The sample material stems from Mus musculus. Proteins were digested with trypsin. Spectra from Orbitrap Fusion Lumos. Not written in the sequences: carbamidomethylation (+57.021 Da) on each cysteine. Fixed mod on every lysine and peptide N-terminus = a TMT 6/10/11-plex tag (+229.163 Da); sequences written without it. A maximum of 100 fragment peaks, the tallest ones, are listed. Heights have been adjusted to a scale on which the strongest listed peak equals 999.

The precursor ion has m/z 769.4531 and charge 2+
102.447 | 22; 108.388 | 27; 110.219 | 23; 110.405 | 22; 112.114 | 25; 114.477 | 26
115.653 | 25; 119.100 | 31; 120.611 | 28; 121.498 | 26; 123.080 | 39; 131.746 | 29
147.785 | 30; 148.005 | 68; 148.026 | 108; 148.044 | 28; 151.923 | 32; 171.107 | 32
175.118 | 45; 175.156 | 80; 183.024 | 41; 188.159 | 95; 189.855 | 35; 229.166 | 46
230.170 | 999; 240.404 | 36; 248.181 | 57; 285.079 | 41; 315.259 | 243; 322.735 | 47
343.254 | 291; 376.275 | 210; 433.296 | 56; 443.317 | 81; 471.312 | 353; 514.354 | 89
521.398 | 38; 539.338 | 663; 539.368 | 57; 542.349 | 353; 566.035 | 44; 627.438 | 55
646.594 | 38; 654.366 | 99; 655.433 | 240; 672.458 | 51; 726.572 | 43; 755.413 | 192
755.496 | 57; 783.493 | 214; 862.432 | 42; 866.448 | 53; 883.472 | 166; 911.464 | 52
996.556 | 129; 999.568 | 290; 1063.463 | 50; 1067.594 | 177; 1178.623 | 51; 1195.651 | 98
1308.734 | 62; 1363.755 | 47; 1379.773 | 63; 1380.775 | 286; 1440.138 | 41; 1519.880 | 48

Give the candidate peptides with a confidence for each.
LQALQTDYK - secure

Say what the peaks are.
whole tag = 230.17 | a1 = 315.26 | b1 = 343.25 | y1 = 376.28 | a2 = 443.32 | b2 = 471.31 | a3 = 514.35 | y2 = 539.34 | b3 = 542.35 | a4 = 627.44 | y3 = 654.37 | b4 = 655.43 | y4 = 755.41 | a5 = 755.50 | b5 = 783.49 | y5-NH3 = 866.45 | y5 = 883.47 | y6 = 996.56 | b7 = 999.57 | y7 = 1067.59 | y8-NH3 = 1178.62 | y8 = 1195.65

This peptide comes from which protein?
FYVE and coiled-coil domain-containing protein 1 (Fyco1, Q8VDC1), residues 603 to 611.

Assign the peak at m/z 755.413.
It is y4 at m/z 755.413: the last 4 residues (TDYK), charge 1+.

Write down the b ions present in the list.
b1, b2, b3, b4, b5 and b7.

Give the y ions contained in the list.
y1, y2, y3, y4, y5, y6, y7 and y8.